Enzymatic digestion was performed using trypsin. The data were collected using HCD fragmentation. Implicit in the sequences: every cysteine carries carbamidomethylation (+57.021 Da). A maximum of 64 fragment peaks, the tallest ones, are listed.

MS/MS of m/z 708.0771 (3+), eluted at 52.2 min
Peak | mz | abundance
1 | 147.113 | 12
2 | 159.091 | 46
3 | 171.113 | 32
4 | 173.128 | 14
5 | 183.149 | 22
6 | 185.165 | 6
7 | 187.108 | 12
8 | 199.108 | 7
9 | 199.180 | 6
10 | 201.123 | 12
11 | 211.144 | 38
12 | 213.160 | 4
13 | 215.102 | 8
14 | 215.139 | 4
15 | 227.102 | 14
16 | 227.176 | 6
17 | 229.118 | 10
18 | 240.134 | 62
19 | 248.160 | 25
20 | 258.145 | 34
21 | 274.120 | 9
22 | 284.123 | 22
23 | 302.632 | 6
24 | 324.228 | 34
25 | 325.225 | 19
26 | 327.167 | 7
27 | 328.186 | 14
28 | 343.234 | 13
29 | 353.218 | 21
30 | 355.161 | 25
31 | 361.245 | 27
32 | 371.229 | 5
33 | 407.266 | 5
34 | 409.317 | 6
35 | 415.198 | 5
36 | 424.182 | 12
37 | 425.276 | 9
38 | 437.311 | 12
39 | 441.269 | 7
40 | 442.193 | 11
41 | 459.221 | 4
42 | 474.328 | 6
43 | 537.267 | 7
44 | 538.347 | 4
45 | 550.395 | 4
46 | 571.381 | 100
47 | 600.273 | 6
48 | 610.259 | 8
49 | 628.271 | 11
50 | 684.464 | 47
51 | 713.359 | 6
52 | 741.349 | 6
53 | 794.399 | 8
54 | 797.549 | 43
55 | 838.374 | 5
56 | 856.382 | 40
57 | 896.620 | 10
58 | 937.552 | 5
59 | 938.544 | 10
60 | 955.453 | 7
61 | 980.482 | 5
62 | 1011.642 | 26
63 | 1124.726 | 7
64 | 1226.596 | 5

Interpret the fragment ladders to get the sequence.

A neutral mass of 2121.209 Da follows from the precursor at m/z 708.0771 with charge 3+.

y series, C-terminal end first, starting from the mass of water plus a proton (19.018):
y1 147.113: +128.095 = K
y2 248.160: +101.047 = T
y3 361.245: +113.085 = L/I
y4 474.328: +113.083 = L/I
y5 571.381: +97.053 = P
y6 684.464: +113.083 = L/I
y7 797.549: +113.085 = L/I
y8 896.620: +99.071 = V
y9 1011.642: +115.022 = D
y10 1124.726: +113.084 = L/I
Last y -> MH+ (whole peptide): 997.49 = a gap (residues unknown)

Series: b; read from: N-terminus; start: a proton (1.007):
b2 171.113: +170.106 = a gap that could be A + V, or G + L/I
b3 258.145: +87.032 = S
b4 371.229: +113.084 = L/I
b ion 1226.596: +855.367 = a gap (residues unknown)

From b 371.229, y 1124.726 and the neutral mass: 627.27 = a gap (residues unknown)

Partial sequence: [170.106 Da]SL[627.27 Da]LDVLLPLLTK. L = Leu or Ile.

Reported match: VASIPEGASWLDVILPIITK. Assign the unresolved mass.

VA weighs 170.106, for the gap of 170.106.
PEGASW weighs 627.265, for the gap of 627.27.
The whole peptide comes to 2121.209 Da, against 2121.209 measured.

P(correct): 0.99
Assignments:
147.113: y1
159.091: W immonium
171.113: b2
173.128: internal SI-CO
183.149: internal IP-CO
185.165: internal VI-CO
187.108: internal DV-CO
199.108: internal PE-CO
199.180: internal IL-CO
201.123: internal SI
211.144: internal IP
213.160: internal VI
215.102: internal DV
215.139: internal IT
227.102: internal PE
227.176: internal IL
229.118: internal LD
240.134: b3-H2O
248.160: y2
258.145: b3
274.120: internal SW
284.123: internal PEG
324.228: internal ILP
328.186: internal LDV
343.234: y3-H2O
353.218: b4-H2O
355.161: internal PEGA
361.245: y3
371.229: b4
415.198: internal WLD
425.276: internal PIIT
437.311: internal ILPI
441.269: internal LDVI
442.193: internal PEGAS
474.328: y4
571.381: y5
628.271: internal PEGASW
684.464: y6
794.399: b9-H2O
797.549: y7
896.620: y8
980.482: b10-H2O
1011.642: y9
1124.726: y10
1226.596: b12